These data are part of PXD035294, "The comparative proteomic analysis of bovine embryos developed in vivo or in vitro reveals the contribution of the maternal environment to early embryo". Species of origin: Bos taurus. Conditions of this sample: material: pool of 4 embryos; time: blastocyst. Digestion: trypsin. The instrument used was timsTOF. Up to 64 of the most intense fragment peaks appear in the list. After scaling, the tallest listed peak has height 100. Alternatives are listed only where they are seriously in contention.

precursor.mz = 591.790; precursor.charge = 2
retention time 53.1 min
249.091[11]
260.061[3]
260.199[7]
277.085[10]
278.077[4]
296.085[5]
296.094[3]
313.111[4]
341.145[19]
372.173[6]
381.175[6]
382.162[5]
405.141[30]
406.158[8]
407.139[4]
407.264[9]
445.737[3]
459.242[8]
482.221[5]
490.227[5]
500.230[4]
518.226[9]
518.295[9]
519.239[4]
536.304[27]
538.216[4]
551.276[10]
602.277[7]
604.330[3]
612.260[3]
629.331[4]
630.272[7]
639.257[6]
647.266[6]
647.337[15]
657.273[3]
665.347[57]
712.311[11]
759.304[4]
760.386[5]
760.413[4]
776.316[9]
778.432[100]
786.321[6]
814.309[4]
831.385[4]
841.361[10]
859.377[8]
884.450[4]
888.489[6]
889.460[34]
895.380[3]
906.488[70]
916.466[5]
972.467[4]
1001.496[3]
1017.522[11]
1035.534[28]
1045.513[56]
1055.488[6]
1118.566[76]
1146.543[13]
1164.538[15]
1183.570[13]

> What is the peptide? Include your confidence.
M(+15.99)EQLEEFLK
Conf.: 99%

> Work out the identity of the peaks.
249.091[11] a2
260.061[3] ?
260.199[7] y2
277.085[10] b2
278.077[4] ?
296.085[5] ?
296.094[3] ?
313.111[4] ?
341.145[19] b3-CH4SO
372.173[6] internal LEE
381.175[6] ?
382.162[5] ?
405.141[30] b3
406.158[8] internal EEF
407.139[4] ?
407.264[9] y3
445.737[3] ?
459.242[8] ?
482.221[5] ?
490.227[5] ?
500.230[4] internal EQLE
518.226[9] b4
518.295[9] y4-H2O
519.239[4] ?
536.304[27] y4
538.216[4] ?
551.276[10] ?
602.277[7] ?
604.330[3] ?
612.260[3] ?
629.331[4] ?
630.272[7] ?
639.257[6] ?
647.266[6] b5
647.337[15] y5-H2O
657.273[3] ?
665.347[57] y5
712.311[11] b6-CH4SO
759.304[4] ?
760.386[5] ?
760.413[4] y6-H2O
776.316[9] b6
778.432[100] y6
786.321[6] ?
814.309[4] ?
831.385[4] ?
841.361[10] ?
859.377[8] b7-CH4SO
884.450[4] ?
888.489[6] y7-H2O
889.460[34] y7-NH3
895.380[3] ?
906.488[70] y7
916.466[5] ?
972.467[4] b8-CH4SO
1001.496[3] ?
1017.522[11] y8-H2O
1035.534[28] y8
1045.513[56] ?
1055.488[6] ?
1118.566[76] ?
1146.543[13] ?
1164.538[15] ?
1183.570[13] ?

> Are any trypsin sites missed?
Zero missed sites.

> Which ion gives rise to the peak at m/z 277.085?
m/z 277.085 is b2: the first 2 residues (ME), charge 1+.

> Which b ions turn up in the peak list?
b2, b3, b4, b5 and b6.

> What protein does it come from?
Oocyte-expressed protein homolog (OOEP, A0JNQ6), residues 118 to 126.